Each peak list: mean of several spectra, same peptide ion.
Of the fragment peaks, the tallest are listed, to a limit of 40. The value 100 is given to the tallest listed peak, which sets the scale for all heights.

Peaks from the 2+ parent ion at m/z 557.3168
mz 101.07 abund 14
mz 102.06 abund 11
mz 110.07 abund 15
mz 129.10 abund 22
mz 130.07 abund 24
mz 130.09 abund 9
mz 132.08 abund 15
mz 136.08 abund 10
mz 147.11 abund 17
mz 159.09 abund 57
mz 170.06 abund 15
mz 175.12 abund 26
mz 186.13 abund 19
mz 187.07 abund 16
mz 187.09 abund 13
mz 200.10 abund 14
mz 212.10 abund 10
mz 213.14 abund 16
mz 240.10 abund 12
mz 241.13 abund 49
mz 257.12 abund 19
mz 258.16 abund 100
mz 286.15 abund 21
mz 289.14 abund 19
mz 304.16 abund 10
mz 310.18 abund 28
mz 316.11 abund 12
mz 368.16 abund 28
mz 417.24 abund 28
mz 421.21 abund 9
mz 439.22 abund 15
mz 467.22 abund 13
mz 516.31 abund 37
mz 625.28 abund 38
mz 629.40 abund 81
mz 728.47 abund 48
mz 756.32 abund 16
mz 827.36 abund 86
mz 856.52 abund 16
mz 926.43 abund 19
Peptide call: EGAQVLVIER
ID confidence: 99%
Chemical formula: C48H84N14O16; Calculated monoisotopic mass: 1112.6190 Da; Bonds covered: 8 of 9; Protein's organism: Escherichia coli; Order not fixed by the main ion series: E1-G2
Fragment annotation:
mz,ion
101.07,imm Q
102.06,a1
175.12,y1
187.07,b2
240.10,b3-H2O
257.12,internal-GAQ
286.15,y2-H2O
304.16,y2
368.16,b4-H2O
417.24,y3
467.22,b5-H2O
516.31,y4
629.40,y5
728.47,y6
856.52,y7

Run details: Origin (species): Escherichia coli. Dissociation method: HCD.